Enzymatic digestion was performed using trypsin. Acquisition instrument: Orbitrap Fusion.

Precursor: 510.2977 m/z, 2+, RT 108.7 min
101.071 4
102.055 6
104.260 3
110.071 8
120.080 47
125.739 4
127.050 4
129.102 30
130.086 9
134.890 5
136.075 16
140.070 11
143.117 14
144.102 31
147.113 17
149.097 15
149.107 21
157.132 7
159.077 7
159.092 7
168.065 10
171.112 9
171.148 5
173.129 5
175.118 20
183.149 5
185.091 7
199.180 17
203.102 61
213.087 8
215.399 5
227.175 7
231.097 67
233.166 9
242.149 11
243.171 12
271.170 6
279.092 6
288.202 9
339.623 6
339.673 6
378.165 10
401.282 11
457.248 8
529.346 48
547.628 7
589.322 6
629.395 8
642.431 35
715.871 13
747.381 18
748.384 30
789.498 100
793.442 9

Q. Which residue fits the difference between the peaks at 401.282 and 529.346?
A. With a residue mass of 128.059, glutamine (Q) matches the gap of 128.064.

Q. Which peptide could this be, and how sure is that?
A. TEFLQILR
Confidence: almost certain

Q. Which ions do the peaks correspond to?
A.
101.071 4 imm(Q)
102.055 6 imm(E)
104.260 3 none
110.071 8 none
120.080 47 imm(F)
125.739 4 none
127.050 4 none
129.102 30 none
130.086 9 none
134.890 5 none
136.075 16 none
140.070 11 none
143.117 14 none
144.102 31 none
147.113 17 none
149.097 15 none
149.107 21 none
157.132 7 none
159.077 7 none
159.092 7 none
168.065 10 none
171.112 9 none
171.148 5 none
173.129 5 none
175.118 20 y(1)
183.149 5 none
185.091 7 none
199.180 17 int. IL-28
203.102 61 a(2)
213.087 8 b(2)-18
215.399 5 none
227.175 7 int. IL
231.097 67 b(2)
233.166 9 none
242.149 11 int. LQ
243.171 12 none
271.170 6 none
279.092 6 none
288.202 9 y(2)
339.623 6 none
339.673 6 none
378.165 10 b(3)
401.282 11 y(3)
457.248 8 none
529.346 48 y(4)
547.628 7 none
589.322 6 none
629.395 8 none
642.431 35 y(5)
715.871 13 none
747.381 18 none
748.384 30 none
789.498 100 y(6)
793.442 9 none

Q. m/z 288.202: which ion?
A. The signal at m/z 288.202 is annotated y(2): the last 2 residues (LR), charge 1+.